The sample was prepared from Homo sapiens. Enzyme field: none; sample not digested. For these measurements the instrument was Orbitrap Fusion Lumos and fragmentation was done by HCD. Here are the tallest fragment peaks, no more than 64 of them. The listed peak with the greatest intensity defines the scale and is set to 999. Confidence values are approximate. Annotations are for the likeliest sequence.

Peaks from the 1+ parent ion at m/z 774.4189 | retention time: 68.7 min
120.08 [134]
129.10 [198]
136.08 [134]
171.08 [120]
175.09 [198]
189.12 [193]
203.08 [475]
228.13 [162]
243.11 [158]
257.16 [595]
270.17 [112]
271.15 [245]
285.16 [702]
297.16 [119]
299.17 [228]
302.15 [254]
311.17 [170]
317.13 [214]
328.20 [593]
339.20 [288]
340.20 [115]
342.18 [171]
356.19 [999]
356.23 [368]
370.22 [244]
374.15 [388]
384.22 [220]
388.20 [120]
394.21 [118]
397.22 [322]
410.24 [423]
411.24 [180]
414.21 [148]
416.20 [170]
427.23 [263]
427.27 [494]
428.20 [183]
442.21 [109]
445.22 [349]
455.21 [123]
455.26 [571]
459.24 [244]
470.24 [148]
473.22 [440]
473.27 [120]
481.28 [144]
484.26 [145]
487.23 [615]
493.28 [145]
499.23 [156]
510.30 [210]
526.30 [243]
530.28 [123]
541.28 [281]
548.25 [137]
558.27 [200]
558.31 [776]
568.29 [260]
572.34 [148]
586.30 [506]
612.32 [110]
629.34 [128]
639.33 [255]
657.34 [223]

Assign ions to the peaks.
175.09: a2 | 189.12: y2 | 203.08: b2 | 302.15: b3 | 388.20: a5 | 416.20: b5 | 445.22: a6 | 455.21: b6-H2O | 473.22: b6 | 473.27: y6 | 558.31: a7 | 568.29: b7-H2O | 572.34: y7 | 586.30: b7 | 629.34: a8 | 639.33: b8-H2O | 657.34: b8

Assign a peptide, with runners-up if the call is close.
MAVGGGLAV, confident